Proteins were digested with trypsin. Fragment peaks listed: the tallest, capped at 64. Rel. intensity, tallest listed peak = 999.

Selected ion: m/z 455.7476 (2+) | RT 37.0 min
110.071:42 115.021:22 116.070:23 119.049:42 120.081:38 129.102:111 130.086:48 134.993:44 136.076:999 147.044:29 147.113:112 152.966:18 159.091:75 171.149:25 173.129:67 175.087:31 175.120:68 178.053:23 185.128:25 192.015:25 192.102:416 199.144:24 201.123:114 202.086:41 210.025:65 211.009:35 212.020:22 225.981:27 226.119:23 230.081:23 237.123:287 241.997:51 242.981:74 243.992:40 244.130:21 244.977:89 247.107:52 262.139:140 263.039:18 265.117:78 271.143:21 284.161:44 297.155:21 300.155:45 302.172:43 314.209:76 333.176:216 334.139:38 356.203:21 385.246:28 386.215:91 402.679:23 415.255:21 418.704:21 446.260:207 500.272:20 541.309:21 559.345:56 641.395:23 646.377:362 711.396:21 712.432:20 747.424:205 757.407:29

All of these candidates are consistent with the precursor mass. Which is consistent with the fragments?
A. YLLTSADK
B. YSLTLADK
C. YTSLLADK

C. b and y ions matched: 4 for A, 5 for B and 8 for C.

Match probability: 0.99
Marked peaks: 129.102: y1-H2O+, 130.086: y1-NH3+, 136.076: Imm-Y, 147.113: y1+, 173.129: int SL-CO, 185.128: int LA, 201.123: int SL, 237.123: a2+, 244.130: y2-H2O+, 247.107: b2-H2O+, 262.139: y2+, 265.117: b2+, 284.161: int TSL-H2O, 300.155: int LAD, 302.172: int TSL, 314.209: int SLL, 333.176: y3+, 334.139: b3-H2O+, 385.246: int SLLA, 415.255: int TSLL, 446.260: y4+, 559.345: y5+, 646.377: y6+, 747.424: y7+